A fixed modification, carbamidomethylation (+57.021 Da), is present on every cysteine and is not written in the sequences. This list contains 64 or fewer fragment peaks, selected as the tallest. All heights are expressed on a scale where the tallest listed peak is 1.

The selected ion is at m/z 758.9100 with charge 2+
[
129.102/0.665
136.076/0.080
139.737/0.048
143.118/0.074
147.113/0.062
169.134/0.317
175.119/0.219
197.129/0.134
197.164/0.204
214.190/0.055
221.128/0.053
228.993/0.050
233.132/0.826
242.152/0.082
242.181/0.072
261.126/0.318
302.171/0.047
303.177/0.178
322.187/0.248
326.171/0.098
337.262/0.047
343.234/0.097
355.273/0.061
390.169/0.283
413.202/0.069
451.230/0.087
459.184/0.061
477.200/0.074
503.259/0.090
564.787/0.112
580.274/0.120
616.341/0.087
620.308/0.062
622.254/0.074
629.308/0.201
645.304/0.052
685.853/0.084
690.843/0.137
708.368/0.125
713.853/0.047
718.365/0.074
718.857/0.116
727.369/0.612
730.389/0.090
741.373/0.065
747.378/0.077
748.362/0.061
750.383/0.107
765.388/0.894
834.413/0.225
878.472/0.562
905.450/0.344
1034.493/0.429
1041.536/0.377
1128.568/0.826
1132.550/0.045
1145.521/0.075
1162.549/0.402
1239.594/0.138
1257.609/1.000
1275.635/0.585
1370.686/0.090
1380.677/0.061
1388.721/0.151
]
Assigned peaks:
175.119,y1+
214.190,a2+
303.177,y2+
337.262,b3-H2O+
355.273,b3+
503.259,y4+
616.341,y5+
685.853,y12-H2O++
747.378,y6+
834.413,y7+
905.450,y8+
1034.493,y9+
1145.521,y10-NH3+
1162.549,y10+
1275.635,y11+
1388.721,y12+
Call: KILQEASMIAEQR
Match confidence: 99%
Modified residues: none; Theoretical neutral mass: 1515.8079 Da; Precursor mass error: -1.6 ppm; Bonds covered: 11 of 12; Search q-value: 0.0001; Observed mass: 1515.805 Da; Order not shown by the fragments: A10-E11

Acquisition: Sample conditions: organism: Metallosphaera javensis; material: whole cells; treatment: none (host monoculture). Proteins were digested with trypsin. Fragmentation by HCD; spectra measured on Orbitrap Exploris 480.